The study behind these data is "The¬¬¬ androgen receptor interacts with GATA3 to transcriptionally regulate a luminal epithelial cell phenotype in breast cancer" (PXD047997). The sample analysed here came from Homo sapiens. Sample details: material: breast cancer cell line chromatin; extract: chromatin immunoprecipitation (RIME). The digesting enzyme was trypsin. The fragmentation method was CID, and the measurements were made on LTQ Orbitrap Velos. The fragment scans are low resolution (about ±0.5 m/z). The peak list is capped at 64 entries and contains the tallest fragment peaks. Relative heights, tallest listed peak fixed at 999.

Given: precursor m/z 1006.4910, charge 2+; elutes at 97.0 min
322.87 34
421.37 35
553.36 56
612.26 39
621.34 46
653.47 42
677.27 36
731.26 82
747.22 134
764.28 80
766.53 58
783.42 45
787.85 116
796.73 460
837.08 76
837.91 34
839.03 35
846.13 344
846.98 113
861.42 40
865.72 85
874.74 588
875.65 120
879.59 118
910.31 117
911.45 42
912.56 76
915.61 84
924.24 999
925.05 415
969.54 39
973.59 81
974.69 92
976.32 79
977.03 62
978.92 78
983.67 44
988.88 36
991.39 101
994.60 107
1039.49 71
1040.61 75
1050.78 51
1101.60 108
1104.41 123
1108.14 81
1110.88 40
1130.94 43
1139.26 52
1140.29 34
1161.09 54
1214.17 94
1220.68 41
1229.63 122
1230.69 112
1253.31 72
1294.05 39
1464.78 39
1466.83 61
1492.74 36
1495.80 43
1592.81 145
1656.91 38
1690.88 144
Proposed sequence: YGDFGTAAQQPDGLAVVGVF [0.90]
Mass error: -0.6 ppm
Intensity explained: 11%
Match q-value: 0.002
Species: Bos taurus
Specificity: one end was not made by the enzyme
Stretches of unproven order: Y1-A8, P11-A15, G18-F20
Labelled peaks:
322.87 34 ?
421.37 35 y4
553.36 56 ?
612.26 39 ?
621.34 46 ?
653.47 42 ?
677.27 36 ?
731.26 82 ?
747.22 134 ?
764.28 80 ?
766.53 58 ?
783.42 45 b8
787.85 116 ?
796.73 460 ?
837.08 76 ?
837.91 34 ?
839.03 35 ?
846.13 344 ?
846.98 113 ?
861.42 40 ?
865.72 85 ?
874.74 588 ?
875.65 120 ?
879.59 118 ?
910.31 117 ?
911.45 42 ?
912.56 76 ?
915.61 84 ?
924.24 999 ?
925.05 415 ?
969.54 39 ?
973.59 81 y10
974.69 92 ?
976.32 79 ?
977.03 62 ?
978.92 78 ?
983.67 44 ?
988.88 36 ?
991.39 101 ?
994.60 107 ?
1039.49 71 b10
1040.61 75 ?
1050.78 51 ?
1101.60 108 y11
1104.41 123 ?
1108.14 81 ?
1110.88 40 ?
1130.94 43 ?
1139.26 52 ?
1140.29 34 ?
1161.09 54 ?
1214.17 94 ?
1220.68 41 ?
1229.63 122 y12
1230.69 112 y12 isotope
1253.31 72 ?
1294.05 39 ?
1464.78 39 a15
1466.83 61 ?
1492.74 36 b15
1495.80 43 ?
1592.81 145 ?
1656.91 38 ?
1690.88 144 b17